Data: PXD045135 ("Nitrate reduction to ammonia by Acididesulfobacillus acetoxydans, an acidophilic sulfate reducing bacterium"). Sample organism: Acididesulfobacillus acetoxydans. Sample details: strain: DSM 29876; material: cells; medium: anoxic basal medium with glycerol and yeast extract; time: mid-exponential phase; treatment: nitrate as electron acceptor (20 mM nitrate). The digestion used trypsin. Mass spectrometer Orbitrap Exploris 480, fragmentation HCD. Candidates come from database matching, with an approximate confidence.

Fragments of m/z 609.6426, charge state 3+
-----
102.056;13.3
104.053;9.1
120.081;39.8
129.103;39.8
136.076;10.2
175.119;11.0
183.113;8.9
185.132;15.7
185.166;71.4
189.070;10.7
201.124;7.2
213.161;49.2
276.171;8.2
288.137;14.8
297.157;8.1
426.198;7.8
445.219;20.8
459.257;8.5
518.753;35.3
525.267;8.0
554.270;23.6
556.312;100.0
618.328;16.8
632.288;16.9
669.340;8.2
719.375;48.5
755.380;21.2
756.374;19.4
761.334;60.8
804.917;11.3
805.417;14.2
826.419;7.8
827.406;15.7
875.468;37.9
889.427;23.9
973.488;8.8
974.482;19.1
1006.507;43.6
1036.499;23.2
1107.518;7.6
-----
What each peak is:
ion	m/z
y1 +R	175.119
y7	755.380
y8 +A	826.419
y9 +F	973.488
b2 +LS	201.124
y6-NH3	669.340
b2-H2O	183.113
imm(E)	102.056
imm(F)	120.081
Best hit: LSEPAQEVFAS(-18.01)NTPAQR (25%) or LSEPAQEVFASNT(-18.01)PAQR (15%) or something unlisted (60%)
The doubt is over which residue is modified.